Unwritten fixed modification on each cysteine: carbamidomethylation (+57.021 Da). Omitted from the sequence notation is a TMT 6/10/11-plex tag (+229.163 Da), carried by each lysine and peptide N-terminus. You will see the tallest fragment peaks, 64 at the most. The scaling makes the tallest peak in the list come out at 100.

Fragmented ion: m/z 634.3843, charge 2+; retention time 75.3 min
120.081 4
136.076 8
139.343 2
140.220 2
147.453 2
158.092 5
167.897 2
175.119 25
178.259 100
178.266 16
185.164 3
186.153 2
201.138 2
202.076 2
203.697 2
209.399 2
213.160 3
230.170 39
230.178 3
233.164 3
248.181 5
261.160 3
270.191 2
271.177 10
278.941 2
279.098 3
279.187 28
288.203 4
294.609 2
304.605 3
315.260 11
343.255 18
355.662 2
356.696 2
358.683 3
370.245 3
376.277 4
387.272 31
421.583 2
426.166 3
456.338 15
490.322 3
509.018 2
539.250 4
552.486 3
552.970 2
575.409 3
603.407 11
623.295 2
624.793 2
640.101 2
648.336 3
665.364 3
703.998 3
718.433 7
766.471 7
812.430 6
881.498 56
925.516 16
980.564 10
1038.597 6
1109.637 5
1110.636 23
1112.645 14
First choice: ILFYDVLR
Confidence: confident, 99%
Mods: only the fixed ones
Chemical formula: C59[13C]4H99N12[15N]O14
Matched intensity: 54%
Observed mass: 1266.754 Da
Residues whose order the peaks leave open: none
Matched peaks: {"imm(F)": 120.08, "imm(Y)": 136.08, "y1-NH3": 158.09, "y1": 175.12, "int. VL-CO": 185.16, "int. VL": 213.16, "whole tag": 230.17, "int. LF-CO": 233.16, "int. LF": 261.16, "y2-H2O": 270.19, "y2-NH3": 271.18, "int. YD": 279.10, "y2": 288.20, "a1": 315.26, "b1": 343.26, "y3-NH3": 370.25, "y3": 387.27, "int. FYD": 426.17, "b2": 456.34, "int. LFYD": 539.25, "a3": 575.41, "b3": 603.41, "y5-NH3": 648.34, "y5": 665.36, "b4": 766.47, "y6": 812.43, "b5": 881.50, "y7": 925.52, "b6": 980.56}

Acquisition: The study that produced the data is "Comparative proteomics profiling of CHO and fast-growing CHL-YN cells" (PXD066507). Taxonomy: Cricetulus griseus. Recorded for this sample: tmt channels: CHO-K1-IgG cells, CHL-YN-IgG cells, lung tissue (triplicates); fraction: 23. Proteins were subjected to digestion with trypsin. Instrument: Orbitrap Fusion Lumos (fragmentation by HCD).